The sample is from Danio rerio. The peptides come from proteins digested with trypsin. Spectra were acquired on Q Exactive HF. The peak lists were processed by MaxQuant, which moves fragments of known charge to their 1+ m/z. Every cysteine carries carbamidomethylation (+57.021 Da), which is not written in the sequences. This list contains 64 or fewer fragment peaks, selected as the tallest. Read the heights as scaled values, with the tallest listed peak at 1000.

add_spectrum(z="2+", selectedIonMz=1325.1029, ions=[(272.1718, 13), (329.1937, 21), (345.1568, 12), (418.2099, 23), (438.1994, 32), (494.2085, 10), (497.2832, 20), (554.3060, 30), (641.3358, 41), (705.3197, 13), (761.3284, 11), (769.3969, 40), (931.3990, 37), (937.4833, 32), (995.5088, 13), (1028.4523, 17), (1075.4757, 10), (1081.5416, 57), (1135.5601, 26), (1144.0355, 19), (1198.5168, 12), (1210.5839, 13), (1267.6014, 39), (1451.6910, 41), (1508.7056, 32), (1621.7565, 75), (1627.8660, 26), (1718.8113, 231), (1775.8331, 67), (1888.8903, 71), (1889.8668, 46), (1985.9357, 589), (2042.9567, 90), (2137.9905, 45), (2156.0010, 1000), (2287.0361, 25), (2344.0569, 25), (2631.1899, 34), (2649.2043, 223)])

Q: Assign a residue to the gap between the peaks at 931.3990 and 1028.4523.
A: The distance between the peaks is 97.0533, which fits the residue mass of proline (P), 97.0528.

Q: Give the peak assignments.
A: y2+ +PR = 272.1718 | y3+ +G = 329.1937 | y5+ +PA = 497.2832 | y6+ +G = 554.3060 | y7+ +S = 641.3358 | y9+ +GA = 769.3969 | y11+ +PA = 937.4833 | y13+ +SG = 1081.5416 | y14+ +E = 1210.5839 | y15+ +G = 1267.6014 | y17+ +PS = 1451.6910 | y18+ +G = 1508.7056 | y19+ +P[+15.9949] = 1621.7565 | y20+ +P = 1718.8113 | y21+ +G = 1775.8331 | y22+ +P[+15.9949] = 1888.8903 | y23+ +P = 1985.9357 | y24+ +G = 2042.9567 | y25+ +P[+15.9949] = 2156.0010 | y26+ +M = 2287.0361 | y26++ = 1144.0355 | y27+ +G = 2344.0569 | b5+ = 494.2085 | b8+ +P[+15.9949]GP = 761.3284 | b10+ +P[+15.9949]G = 931.3990 | b11+ +P = 1028.4523 | b13+ +P[+15.9949]G = 1198.5168 | y25-H2O+ = 2137.9905 | b4-H2O+ = 345.1568 | p+ = 2649.2043 | int(P[+15.9949]GPP[+15.9949]G) = 438.1994

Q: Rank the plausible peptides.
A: GFTGMP[+15.9949]GPP[+15.9949]GPP[+15.9949]GPSGESGPAGASGPAGPR (strong, 90%)

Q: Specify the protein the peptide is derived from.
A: Chihuahua (col1a1a, Q6U1J5), residues 1096 to 1125.